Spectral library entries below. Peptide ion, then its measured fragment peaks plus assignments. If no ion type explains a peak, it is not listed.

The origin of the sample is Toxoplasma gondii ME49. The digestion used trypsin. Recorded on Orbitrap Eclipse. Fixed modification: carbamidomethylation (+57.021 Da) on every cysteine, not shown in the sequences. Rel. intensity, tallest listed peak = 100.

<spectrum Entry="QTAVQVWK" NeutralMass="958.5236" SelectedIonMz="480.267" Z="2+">
<MZ>84.044 84.080 101.071 129.102 130.086 147.113 159.091 299.171 333.192 432.260 471.264 510.268 543.293 560.318 609.334 659.385 730.423</MZ>
<int>31 37 40 58 50 68 75 23 100 48 78 78 47 47 61 43 58</int>
<ion>"immonium Q-NH3" "immonium K-NH3" "a1+" "y1-H2O+" "y1-NH3+" "y1+" "immonium W" "internal AVQ" "y2+" "y3+" "precursor-H2O++" "b5-H2O+" "y4-NH3+" "y4+" "b6-H2O+" "y5+" "y6+"</ion>
</spectrum>
Match probability: 0.99